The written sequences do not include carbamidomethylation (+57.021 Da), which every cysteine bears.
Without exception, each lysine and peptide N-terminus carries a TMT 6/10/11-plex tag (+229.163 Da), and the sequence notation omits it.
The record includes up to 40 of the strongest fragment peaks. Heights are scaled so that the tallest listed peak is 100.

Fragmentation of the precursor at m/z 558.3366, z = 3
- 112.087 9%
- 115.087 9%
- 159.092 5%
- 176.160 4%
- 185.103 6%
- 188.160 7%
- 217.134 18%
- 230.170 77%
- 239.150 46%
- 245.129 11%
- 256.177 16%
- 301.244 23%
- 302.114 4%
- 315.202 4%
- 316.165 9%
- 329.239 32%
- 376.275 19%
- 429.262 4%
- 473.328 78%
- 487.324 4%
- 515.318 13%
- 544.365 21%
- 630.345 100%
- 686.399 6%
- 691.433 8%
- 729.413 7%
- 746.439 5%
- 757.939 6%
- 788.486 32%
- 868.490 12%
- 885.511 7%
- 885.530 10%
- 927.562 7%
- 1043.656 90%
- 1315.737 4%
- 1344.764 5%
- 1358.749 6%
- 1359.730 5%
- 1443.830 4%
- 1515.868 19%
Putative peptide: VWDVRPFAPK
Est. probability: 0.99
Calculated monoisotopic mass: 1671.9866 Da | Precursor mass error: +0.8 ppm | Intensity explained: 81% | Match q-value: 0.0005 | Measured neutral mass: 1671.988 Da | Residues whose order the peaks leave open: none
Annotation: imm R-NH3 (112.09), imm W (159.09), int(PF-CO) (217.13), tag ion (230.17), int(PF) (245.13), int(VR) (256.18), a1 (301.24), int(WD) (302.11), int(PFA) (316.17), b1 (329.24), y1 (376.28), y2 (473.33), a2 (487.32), b2 (515.32), y3 (544.37), b3 (630.35), y4 (691.43), b4 (729.41), y5 (788.49), b5-NH3 (868.49), b5 (885.51), y6-NH3 (927.56), y7 (1043.66), y9 (1344.76)

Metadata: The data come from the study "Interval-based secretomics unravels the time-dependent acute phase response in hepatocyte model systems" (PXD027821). Taxon: Homo sapiens. Proteins were subjected to digestion with trypsin. Recorded on Q Exactive.